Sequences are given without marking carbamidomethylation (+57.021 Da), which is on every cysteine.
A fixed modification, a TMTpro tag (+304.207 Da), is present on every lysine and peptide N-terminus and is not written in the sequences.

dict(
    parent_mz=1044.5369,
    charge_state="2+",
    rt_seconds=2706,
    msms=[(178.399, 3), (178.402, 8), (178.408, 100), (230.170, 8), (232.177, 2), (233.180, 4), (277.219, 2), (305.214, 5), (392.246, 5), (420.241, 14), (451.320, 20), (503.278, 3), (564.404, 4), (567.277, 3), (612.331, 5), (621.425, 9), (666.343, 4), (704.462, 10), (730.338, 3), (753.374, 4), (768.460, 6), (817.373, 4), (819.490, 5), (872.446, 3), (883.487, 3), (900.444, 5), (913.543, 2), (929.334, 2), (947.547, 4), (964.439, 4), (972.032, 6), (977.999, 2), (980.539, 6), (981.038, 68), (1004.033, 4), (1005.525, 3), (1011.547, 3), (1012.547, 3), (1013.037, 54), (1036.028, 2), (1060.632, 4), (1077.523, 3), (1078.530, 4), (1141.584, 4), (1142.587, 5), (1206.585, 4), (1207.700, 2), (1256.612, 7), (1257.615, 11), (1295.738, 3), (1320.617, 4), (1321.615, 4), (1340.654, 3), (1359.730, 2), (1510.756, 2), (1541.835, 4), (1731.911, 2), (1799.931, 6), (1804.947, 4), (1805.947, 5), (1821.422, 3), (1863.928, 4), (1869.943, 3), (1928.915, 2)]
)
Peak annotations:
451.320: y1
564.404: y2
621.425: y3
768.460: y4
883.487: y5
1011.547: y6
420.241: b1
567.277: b2
730.338: b3
817.373: b4
964.439: b5
1077.523: b6
1320.617: b8
704.462: y4-64
819.490: y5-64
947.547: y6-64
1060.632: y7-64
1207.700: y8-64
503.278: b2-64
666.343: b3-64
753.374: b4-64
900.444: b5-64
1141.584: b7-64
1256.612: b8-64
392.246: a1
1036.028: precursor-17^2
305.214: tag ion
1012.547: y6 isotope
1078.530: b6 isotope
1142.587: b7-64 isotope
1321.615: b8 isotope
Rank 1: DM(ox)YSFLQDM(ox)GLK (99%)
Share of listed intensity explained: 32% | Bond coverage: 11 of 11 | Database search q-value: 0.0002 | Species: Bos taurus | Measured neutral mass: 2087.059 Da | Stretches of unproven order: none

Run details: In terms of species, the sample is from Homo sapiens. Proteolytic enzyme: trypsin. The instrument was Orbitrap Fusion Lumos, and the fragmentation method was HCD.